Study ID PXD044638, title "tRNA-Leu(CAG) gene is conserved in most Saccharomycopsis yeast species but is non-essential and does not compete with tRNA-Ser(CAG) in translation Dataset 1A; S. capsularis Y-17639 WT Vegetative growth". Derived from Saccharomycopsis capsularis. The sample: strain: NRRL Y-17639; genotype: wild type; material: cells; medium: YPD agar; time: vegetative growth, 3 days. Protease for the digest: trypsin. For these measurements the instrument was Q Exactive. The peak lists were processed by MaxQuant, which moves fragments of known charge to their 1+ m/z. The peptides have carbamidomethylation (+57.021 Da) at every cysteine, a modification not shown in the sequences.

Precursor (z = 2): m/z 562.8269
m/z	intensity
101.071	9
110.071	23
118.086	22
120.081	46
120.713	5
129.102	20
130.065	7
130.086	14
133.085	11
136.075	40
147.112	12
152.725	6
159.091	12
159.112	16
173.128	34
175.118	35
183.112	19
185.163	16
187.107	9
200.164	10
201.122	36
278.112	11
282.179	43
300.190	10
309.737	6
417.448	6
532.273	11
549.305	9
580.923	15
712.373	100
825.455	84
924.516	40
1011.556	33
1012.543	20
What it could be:
* ISVLYNFLR | high, 99%
PTMs: none | Molecular formula: C54H85N13O13 | Calculated mass: 1123.6390 Da | Error: +0.2 ppm | Measured neutral mass: 1123.639 Da | Residues the ladder does not order: N6-L8
Marked peaks:
175.118: y1
549.305: y4
712.373: y5
825.455: y6
924.516: y7
1011.556: y8
201.122: b2
300.190: b3
183.112: b2-H2O
282.179: b3-H2O
173.128: a2
159.112: internal SV-CO
187.107: internal SV
278.112: internal YN
120.081: F immonium
136.075: Y immonium